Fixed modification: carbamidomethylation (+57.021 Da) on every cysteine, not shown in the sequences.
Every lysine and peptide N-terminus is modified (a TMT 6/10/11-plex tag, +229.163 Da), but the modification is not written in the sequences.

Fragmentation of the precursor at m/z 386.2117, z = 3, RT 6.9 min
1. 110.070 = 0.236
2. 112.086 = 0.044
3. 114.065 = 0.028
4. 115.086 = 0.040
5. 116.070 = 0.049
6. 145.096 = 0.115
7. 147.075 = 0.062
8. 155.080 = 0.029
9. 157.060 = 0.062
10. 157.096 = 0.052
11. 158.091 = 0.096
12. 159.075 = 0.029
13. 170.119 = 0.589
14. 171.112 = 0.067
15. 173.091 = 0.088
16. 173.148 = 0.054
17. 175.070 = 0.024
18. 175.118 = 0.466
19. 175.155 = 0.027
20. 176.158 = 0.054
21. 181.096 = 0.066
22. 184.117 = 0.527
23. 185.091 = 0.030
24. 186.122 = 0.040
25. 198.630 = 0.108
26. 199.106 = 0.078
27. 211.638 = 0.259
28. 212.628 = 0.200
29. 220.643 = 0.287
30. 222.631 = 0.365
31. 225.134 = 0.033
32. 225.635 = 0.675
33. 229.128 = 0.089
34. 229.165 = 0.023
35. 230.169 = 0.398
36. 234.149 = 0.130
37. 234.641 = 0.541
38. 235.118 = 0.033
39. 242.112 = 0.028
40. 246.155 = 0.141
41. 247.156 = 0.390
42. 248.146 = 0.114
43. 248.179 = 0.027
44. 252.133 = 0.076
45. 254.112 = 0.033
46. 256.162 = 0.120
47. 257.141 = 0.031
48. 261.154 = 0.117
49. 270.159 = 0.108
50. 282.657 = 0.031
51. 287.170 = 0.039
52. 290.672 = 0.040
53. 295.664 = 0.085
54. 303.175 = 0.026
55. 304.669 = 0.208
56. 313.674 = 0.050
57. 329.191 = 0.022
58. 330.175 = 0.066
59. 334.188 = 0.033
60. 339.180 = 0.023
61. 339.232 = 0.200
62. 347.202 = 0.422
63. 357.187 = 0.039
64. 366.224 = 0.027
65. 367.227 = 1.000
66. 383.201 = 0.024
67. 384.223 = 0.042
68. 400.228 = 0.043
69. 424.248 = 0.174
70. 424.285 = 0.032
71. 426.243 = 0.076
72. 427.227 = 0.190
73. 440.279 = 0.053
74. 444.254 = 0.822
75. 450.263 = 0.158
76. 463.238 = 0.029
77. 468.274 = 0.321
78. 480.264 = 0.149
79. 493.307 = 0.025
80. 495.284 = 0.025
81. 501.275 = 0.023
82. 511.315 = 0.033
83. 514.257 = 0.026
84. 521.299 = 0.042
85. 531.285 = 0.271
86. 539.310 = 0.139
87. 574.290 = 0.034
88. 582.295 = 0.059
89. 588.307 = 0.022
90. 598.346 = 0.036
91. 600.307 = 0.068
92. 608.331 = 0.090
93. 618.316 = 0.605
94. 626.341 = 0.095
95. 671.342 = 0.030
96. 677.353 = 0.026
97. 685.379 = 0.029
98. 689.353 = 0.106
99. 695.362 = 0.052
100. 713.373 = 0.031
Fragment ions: 175.118: y1, 246.155: y2, 347.202: y3, 444.254: y4, 222.631: y4^2+, 531.285: y5, 618.316: y6, 689.353: y7, 367.227: b1, 184.117: b1^2+, 468.274: b2, 234.641: b2^2+, 539.310: b3, 270.159: b3^2+, 626.341: b4, 313.674: b4^2+, 713.373: b5, 357.187: b5^2+, 158.091: y1-NH3, 229.128: y2-NH3, 329.191: y3-H2O, 330.175: y3-NH3, 426.243: y4-H2O, 427.227: y4-NH3, 514.257: y5-NH3, 257.141: y5-H2O^2+, 600.307: y6-H2O, 671.342: y7-H2O, 450.263: b2-H2O, 225.635: b2-H2O^2+, 521.299: b3-H2O, 261.154: b3-H2O^2+, 608.331: b4-H2O, 304.669: b4-H2O^2+, 695.362: b5-H2O, 339.232: a1, 440.279: a2, 511.315: a3, 598.346: a4, 685.379: a5, 145.096: TA-CO internal, 147.075: SS-CO internal, 155.080: TA-H2O internal, 157.060: SS-H2O internal, 157.096: SP-CO internal, 159.075: AS internal, 171.112: PT-CO internal, 173.091: TA internal, 175.070: SS internal, 181.096: PT-H2O internal, 185.091: SP internal, 199.106: PT internal, 110.070: imm(H), 112.086: imm(R-NH3), 230.169: whole tag
Top hit: HTASSPTAR, probability 99%
Mods: only the fixed ones | Chemical formula: C45[13C]4H82N15[15N]O16 | Calculated monoisotopic mass: 1155.6199 Da | Precursor mass error: -5.7 ppm | Bond coverage: 8 of 8 | Residues whose order the peaks leave open: none

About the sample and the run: They suggest casein labelled with tandem mass tags (TMT) and measured in four runs, possibly as a method or standard test. The proteins had been digested by trypsin. Fragmentation | HCD.